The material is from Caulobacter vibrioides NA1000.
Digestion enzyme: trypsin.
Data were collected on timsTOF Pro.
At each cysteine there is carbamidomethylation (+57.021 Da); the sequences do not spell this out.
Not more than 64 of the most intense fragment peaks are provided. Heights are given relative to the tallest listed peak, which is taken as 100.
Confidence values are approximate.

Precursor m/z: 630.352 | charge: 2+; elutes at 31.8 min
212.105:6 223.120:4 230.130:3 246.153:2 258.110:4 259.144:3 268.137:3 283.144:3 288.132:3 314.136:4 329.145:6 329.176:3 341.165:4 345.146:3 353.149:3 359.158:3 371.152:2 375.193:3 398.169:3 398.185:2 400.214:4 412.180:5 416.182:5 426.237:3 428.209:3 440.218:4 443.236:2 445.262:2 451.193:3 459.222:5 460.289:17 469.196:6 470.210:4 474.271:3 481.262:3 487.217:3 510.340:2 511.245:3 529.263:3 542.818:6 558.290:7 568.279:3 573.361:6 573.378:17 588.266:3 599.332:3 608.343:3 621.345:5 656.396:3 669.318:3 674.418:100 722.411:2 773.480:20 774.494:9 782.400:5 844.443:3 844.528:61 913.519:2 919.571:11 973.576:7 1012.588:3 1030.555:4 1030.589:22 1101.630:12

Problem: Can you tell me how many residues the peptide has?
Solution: The peptide is 13 residues long.

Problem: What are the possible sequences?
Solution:
1. GTAGEAVTLTIAR: confident, 99%

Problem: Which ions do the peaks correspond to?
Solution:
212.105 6 b3-H2O
223.120 4 unassigned
230.130 3 unassigned
246.153 2 y2
258.110 4 internal AGE
259.144 3 unassigned
268.137 3 unassigned
283.144 3 unassigned
288.132 3 unassigned
314.136 4 unassigned
329.145 6 internal AGEA
329.176 3 unassigned
341.165 4 unassigned
345.146 3 unassigned
353.149 3 unassigned
359.158 3 internal TAGE
371.152 2 unassigned
375.193 3 unassigned
398.169 3 b5-H2O
398.185 2 unassigned
400.214 4 unassigned
412.180 5 unassigned
416.182 5 b5
426.237 3 unassigned
428.209 3 unassigned
440.218 4 unassigned
443.236 2 unassigned
445.262 2 unassigned
451.193 3 unassigned
459.222 5 a6
460.289 17 y4
469.196 6 b6-H2O
470.210 4 unassigned
474.271 3 unassigned
481.262 3 unassigned
487.217 3 b6
510.340 2 unassigned
511.245 3 unassigned
529.263 3 unassigned
542.818 6 unassigned
558.290 7 unassigned
568.279 3 b7-H2O
573.361 6 unassigned
573.378 17 y5
588.266 3 unassigned
599.332 3 unassigned
608.343 3 unassigned
621.345 5 parent-H2O^2
656.396 3 unassigned
669.318 3 b8-H2O
674.418 100 y6
722.411 2 unassigned
773.480 20 y7
774.494 9 unassigned
782.400 5 b9-H2O
844.443 3 unassigned
844.528 61 y8
913.519 2 unassigned
919.571 11 unassigned
973.576 7 y9
1012.588 3 y10-H2O
1030.555 4 unassigned
1030.589 22 y10
1101.630 12 y11

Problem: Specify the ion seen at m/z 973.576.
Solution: m/z 973.576, ion y9, the last 9 residues (EAVTLTIAR), charge 1+.

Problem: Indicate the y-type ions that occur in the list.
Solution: y2, y4, y5, y6, y7, y8, y9, y10 and y11.

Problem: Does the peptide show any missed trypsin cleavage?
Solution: No missed sites.